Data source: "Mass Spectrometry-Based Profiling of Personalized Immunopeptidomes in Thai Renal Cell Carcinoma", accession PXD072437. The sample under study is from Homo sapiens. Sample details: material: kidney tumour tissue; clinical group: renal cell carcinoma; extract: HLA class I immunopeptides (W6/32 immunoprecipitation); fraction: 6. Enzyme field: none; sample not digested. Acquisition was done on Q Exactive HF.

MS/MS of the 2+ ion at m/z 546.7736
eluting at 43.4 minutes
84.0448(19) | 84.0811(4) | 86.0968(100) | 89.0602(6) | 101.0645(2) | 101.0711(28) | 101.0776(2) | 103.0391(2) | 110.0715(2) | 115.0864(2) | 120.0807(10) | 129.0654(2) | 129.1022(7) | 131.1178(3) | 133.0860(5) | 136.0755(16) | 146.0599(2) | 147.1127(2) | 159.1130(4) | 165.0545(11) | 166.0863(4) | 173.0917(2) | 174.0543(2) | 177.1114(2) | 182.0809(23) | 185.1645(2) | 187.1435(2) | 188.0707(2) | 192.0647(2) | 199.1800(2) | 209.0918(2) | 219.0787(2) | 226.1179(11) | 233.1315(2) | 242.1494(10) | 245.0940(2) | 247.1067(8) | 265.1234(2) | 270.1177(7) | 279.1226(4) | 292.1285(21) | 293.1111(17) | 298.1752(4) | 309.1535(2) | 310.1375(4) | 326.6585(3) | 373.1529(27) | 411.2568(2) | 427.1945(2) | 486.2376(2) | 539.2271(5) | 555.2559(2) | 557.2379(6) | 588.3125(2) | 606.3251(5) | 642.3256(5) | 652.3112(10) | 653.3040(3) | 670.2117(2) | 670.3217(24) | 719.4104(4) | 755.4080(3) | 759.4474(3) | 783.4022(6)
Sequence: PQM[+15.9949]PSLLQY (99%)
Error: +0.5 ppm
Protein match: General transcription factor IIH subunit 3 (GTF2H3, Q13889)
Location: 218-226
Neutral mass: 1091.533 Da
Identified fragments:
mz,ion
84.04,immonium Q-NH3
86.10,immonium L/I
101.07,immonium Q
136.08,immonium Y
182.08,y1
209.09,b2-NH3
226.12,b2
242.15,int. LQ
245.09,int. M[+15.9949]P
292.13,y2-H2O
293.11,y2-NH3
298.18,int. PSL
309.15,b3-CH4SO
310.14,y2
373.15,b3
411.26,int. PSLL
539.23,b5-H2O
557.24,b5
606.33,b6-CH4SO
642.33,a6
652.31,b6-H2O
670.32,b6
719.41,b7-CH4SO
755.41,a7
783.40,b7